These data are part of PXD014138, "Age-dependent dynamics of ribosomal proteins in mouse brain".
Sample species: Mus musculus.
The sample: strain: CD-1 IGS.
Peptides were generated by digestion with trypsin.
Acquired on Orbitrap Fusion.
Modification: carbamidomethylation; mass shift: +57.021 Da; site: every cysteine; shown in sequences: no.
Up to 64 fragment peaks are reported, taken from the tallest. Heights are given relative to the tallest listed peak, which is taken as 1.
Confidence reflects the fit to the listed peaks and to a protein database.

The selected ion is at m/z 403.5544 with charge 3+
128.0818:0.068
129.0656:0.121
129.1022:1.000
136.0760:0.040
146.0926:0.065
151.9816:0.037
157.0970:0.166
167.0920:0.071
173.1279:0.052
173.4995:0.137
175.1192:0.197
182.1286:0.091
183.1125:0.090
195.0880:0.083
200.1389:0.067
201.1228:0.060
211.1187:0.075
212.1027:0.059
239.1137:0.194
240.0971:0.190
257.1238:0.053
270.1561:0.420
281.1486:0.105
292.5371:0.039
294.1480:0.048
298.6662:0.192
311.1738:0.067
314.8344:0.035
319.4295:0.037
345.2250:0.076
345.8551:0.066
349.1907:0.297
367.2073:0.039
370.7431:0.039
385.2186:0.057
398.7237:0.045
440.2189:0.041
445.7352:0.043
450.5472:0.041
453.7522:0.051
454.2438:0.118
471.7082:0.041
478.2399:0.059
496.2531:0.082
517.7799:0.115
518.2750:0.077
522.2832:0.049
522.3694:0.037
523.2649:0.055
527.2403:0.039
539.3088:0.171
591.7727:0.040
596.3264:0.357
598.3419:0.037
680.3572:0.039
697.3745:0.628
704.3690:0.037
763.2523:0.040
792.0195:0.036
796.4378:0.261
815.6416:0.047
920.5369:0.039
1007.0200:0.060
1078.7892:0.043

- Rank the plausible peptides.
  GVQQVTGHGGLR
Probability: 99%

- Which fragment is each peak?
  129.10 = a2; 157.10 = b2; 167.09 = int GH-28; 173.13 = int VT-28; 175.12 = y1; 183.11 = int VT-18; 195.09 = int GH; 201.12 = int VT; 257.12 = int QQ; 270.16 = y5^2; 298.67 = y6^2; 345.23 = y3; 349.19 = y7^2; 385.22 = y4-17; 398.72 = y8^2; 453.75 = y9-18^2; 454.24 = y9-17^2; 518.28 = y10-17^2; 522.28 = y5-17; 539.31 = y5; 596.33 = y6; 697.37 = y7; 796.44 = y8